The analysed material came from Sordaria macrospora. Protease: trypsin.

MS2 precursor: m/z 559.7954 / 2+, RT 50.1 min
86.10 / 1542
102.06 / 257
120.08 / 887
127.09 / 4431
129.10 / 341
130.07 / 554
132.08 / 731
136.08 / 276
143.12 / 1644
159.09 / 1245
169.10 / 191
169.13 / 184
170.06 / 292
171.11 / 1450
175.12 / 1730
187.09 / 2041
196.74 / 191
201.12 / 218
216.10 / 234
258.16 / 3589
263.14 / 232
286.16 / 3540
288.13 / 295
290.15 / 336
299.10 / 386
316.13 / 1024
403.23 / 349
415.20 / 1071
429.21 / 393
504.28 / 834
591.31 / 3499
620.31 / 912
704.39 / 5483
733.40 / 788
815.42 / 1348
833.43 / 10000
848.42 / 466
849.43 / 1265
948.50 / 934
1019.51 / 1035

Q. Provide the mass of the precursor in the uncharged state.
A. 1117.576 Da, the result of (m/z minus 1.00728) times 2.

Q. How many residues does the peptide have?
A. Length: 9 residues.

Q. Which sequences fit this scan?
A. VWELSTIDR
Probability correct: 99%
Alternative assignments: none close

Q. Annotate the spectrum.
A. [(833.43, "y7"), (704.39, "y6"), (258.16, "a2"), (286.16, "b2"), (591.31, "y5"), (175.12, "y1"), (86.10, "imm. L/I"), (815.42, "y7-H2O"), (159.09, "imm. W"), (415.20, "b3"), (1019.51, "y8"), (316.13, "WE internal"), (504.28, "y4"), (429.21, "WEL internal"), (403.23, "y3"), (290.15, "y2"), (288.13, "WE-CO internal"), (102.06, "imm. E"), (201.12, "LS internal")]

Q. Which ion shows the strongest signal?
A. Peak at m/z 833.43, assigned y7: the last 7 residues (ELSTIDR), charge 1+.

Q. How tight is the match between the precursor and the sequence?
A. Using the theoretical m/z of 559.7957, one obtains an error of -0.5 ppm.